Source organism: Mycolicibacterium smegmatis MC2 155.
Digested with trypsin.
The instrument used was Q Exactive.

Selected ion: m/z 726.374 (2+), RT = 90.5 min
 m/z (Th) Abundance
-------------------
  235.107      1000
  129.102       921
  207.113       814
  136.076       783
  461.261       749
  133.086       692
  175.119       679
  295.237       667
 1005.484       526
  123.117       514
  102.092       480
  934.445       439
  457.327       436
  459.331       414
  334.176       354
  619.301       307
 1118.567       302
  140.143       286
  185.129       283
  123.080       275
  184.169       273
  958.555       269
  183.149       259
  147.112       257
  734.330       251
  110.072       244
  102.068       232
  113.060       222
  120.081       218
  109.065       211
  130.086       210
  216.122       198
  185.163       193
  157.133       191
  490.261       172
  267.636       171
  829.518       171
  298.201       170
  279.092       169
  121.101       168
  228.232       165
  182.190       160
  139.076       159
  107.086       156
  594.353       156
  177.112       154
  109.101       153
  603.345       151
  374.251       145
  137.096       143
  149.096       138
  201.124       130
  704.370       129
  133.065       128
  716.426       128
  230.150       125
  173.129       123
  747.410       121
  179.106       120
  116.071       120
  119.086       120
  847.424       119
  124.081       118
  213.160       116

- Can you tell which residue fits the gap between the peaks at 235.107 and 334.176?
  The difference is 99.069, which corresponds to valine (V), residue mass 99.068.

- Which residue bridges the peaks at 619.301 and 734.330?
  Measured gap 115.029 versus residue mass 115.027: a match to aspartate (D).

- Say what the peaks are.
  y1 +R (175.12), y4 +SLD (490.26), y5 +E (619.30), y6 +D (734.33), y8 +SL (934.45), y9 +A (1005.48), y10 +L (1118.57), b2 +AY (235.11), b3 +V (334.18), a2 (207.11), immonium Y (136.08)

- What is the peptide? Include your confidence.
  AYVLASLDESLDR (confident)